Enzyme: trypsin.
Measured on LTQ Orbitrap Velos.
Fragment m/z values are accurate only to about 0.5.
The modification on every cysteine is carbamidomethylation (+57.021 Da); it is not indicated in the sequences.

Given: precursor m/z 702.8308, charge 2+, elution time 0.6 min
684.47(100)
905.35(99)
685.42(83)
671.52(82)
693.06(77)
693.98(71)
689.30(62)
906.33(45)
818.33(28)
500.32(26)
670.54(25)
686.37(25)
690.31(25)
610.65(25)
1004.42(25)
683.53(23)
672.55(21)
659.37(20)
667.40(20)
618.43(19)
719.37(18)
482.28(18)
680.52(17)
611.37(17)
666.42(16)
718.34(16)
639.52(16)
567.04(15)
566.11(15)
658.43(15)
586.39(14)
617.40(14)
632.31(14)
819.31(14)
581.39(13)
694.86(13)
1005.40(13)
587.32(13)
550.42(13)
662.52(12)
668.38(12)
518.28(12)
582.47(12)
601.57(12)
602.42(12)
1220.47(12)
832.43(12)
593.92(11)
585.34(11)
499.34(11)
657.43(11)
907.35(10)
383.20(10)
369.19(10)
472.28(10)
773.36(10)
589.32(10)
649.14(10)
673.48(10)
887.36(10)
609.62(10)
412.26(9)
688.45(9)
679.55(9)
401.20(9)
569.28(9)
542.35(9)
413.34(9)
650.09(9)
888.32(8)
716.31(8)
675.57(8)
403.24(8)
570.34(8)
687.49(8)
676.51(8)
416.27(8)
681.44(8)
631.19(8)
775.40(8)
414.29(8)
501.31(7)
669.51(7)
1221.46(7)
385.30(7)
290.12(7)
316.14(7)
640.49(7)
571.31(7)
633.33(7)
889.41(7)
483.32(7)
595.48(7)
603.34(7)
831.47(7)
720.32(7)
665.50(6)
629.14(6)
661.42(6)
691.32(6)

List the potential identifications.
ALSEVSEGNDIDR
Conf.: 0.99

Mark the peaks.
y2: 290.12
b4-H2O: 383.20
y3-H2O: 385.30
b4: 401.20
y3: 403.24
a5: 472.28
b5-H2O: 482.28
b5-H2O+i: 483.32
b5: 500.32
b5+i: 501.31
y4: 518.28
b6-H2O: 569.28
y5: 632.31
y5+i: 633.33
y12(2+): 667.40
y6: 689.30
y6+i: 690.31
b7: 716.31
b8: 773.36
y7: 818.33
y7+i: 819.31
b9: 887.36
y8: 905.35
y8+i: 906.33
y9: 1004.42
y9+i: 1005.40
y11: 1220.47
y11+i: 1221.46

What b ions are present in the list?
b4, b5, b7, b8 and b9.

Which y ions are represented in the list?
y2, y3, y4, y5, y6, y7, y8, y9, y11 and y12.

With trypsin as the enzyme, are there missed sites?
Missed cleavages: none.

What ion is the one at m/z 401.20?
m/z 401.20, ion b4, the first 4 residues (ALSE), charge 1+.